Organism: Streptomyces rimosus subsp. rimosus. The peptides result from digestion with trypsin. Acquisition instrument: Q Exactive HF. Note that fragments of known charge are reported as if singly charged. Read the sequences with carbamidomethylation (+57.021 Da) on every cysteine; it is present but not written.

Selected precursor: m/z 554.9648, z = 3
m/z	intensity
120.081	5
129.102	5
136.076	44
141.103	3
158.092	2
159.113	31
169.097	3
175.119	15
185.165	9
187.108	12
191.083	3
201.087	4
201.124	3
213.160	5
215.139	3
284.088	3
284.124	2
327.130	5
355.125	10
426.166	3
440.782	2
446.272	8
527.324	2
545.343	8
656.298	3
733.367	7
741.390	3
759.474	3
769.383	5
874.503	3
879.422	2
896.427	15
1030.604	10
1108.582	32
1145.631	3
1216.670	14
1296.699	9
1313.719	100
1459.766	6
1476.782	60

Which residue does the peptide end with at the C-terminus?
R, that is, arginine.

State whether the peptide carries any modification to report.
No.

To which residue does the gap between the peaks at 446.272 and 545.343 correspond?
It works out to 99.071, which fits valine (V) (residue mass 99.068).

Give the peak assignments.
175.119 = y1 +R, 446.272 = y4 +GTL, 545.343 = y5 +V, 759.474 = y7 +TI, 874.503 = y8 +D, 1030.604 = y9 +R, 1145.631 = y10 +D, 1216.670 = y11 +A, 1313.719 = y12 +P, 1476.782 = y13 +Y, 187.108 = b2 +SV, 158.092 = y1-NH3, 1296.699 = y12-NH3, 1459.766 = y13-NH3, 169.097 = b2-H2O, 159.113 = a2, 185.165 = int(IV-CO), 213.160 = int(IV), 215.139 = int(TI), 284.124 = int(PAD), 656.298 = int(PADRDT), 136.076 = immonium Y

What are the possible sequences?
SVYPADRDTIVGTLR
Confidence: 99%

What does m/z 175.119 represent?
m/z 175.119 is identified as y1, representing the last residue (R), charge 1+.

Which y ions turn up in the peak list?
y1, y4, y5, y7, y8, y9, y10, y11, y12 and y13.

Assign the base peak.
Peak m/z 1313.719 -> y12: the last 12 residues (PADRDTIVGTLR), charge 1+.

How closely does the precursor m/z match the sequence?
Calculation gives m/z 554.9652, hence an error of -0.7 ppm.